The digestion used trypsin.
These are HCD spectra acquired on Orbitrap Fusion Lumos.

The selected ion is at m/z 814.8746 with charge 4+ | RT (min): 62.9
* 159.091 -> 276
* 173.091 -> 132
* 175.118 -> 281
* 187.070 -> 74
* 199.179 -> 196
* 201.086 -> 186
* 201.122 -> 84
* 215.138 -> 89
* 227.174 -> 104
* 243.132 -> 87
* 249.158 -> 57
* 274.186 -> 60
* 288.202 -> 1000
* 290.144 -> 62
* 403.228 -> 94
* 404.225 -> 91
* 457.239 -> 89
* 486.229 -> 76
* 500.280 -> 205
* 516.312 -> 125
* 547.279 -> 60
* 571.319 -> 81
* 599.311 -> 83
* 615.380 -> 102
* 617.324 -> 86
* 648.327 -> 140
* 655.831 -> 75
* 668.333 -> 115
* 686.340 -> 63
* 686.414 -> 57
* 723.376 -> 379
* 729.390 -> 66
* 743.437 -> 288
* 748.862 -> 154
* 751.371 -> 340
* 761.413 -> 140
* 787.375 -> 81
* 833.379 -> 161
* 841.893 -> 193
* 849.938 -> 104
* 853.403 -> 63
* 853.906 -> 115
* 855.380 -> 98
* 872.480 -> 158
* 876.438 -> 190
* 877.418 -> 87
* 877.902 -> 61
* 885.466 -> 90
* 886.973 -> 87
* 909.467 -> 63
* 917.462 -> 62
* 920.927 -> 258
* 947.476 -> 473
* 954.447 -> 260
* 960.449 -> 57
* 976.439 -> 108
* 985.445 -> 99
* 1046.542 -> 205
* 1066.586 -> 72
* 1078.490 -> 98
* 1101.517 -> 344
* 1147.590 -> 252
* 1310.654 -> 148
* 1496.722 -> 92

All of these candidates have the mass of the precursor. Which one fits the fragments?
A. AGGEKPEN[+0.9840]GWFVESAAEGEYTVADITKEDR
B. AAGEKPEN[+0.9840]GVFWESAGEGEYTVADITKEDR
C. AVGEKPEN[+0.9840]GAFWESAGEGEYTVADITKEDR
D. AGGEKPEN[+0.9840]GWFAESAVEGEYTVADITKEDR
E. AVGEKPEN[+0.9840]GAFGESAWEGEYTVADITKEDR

Option B, AAGEKPEN[+0.9840]GVFWESAGEGEYTVADITKEDR.

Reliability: probable, 90%
What each peak is: W immonium at 159.091, y1+ at 175.118, int GE at 187.070, int TV at 201.122, int IT at 215.138, y2+ at 290.144, b5+ at 457.239, y4+ at 547.279, y5+ at 648.327, y11++ at 655.831, y13++ at 748.862, y6+ at 761.413, y15-NH3++ at 833.379, y15++ at 841.893, b9+ at 855.380, y7+ at 876.438, y16++ at 877.418, y17++ at 920.927, y8+ at 947.476, b10+ at 954.447, y18-H2O++ at 976.439, y18++ at 985.445, y9+ at 1046.542, y19++ at 1078.490, b11+ at 1101.517, y10+ at 1147.590, y11+ at 1310.654, y13+ at 1496.722